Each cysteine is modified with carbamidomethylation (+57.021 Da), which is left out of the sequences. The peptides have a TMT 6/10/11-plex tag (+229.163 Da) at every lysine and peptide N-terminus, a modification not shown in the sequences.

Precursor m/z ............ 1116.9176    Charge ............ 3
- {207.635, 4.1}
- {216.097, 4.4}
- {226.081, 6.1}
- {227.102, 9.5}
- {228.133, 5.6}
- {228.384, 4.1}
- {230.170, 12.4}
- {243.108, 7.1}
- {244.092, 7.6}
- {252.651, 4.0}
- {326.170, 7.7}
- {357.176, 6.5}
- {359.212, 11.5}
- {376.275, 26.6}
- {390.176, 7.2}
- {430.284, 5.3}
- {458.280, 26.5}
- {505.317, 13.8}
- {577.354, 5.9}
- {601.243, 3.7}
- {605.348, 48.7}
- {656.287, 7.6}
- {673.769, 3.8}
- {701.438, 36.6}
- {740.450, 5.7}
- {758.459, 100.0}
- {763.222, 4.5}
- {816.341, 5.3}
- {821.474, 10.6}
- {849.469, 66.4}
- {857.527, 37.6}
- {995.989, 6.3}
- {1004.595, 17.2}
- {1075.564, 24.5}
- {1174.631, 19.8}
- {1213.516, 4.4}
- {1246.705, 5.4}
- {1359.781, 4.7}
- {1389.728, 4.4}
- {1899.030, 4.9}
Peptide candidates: {"EVFPFPEVSQDELNEINQFVGPVEK": "99%"}
Modifications: only the fixed ones
Chemical formula: C148[13C]8H236N32[15N]2O47
Precursor error: -0.6 ppm
From protein: Acyl-CoA dehydrogenase family member 9 (ACAD9, A0ABI7WV24)
Location: 52-76
Organism: Felis catus
Interpreted peaks:
y5: 758.459
b5: 849.469
b3: 605.348
y6: 857.527
y4: 701.438
y1: 376.275
b2: 458.280
b7: 1075.564
b8: 1174.631
y7: 1004.595
y2: 505.317
whole tag: 230.170
b1: 359.212
a5: 821.474
int. PE: 227.102
int. PEV: 326.170
int. PEVSQD: 656.287
int. QD: 244.092
int. NQF: 390.176
int. NQ: 243.108
int. ELN: 357.176
a3: 577.354
y5-H2O: 740.450
int. LN: 228.133
y9: 1246.705
a2: 430.284
y10: 1359.781
b10: 1389.728
int. SQ: 216.097

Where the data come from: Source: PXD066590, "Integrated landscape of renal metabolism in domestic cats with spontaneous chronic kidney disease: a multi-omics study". The sample material stems from Felis catus. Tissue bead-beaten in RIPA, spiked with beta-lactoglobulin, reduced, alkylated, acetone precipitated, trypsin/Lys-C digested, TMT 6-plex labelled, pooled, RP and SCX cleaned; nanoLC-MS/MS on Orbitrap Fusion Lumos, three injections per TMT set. Conditions of this sample: material: kidney cortex. For digestion, trypsin was used. Recorded on Orbitrap Fusion Lumos.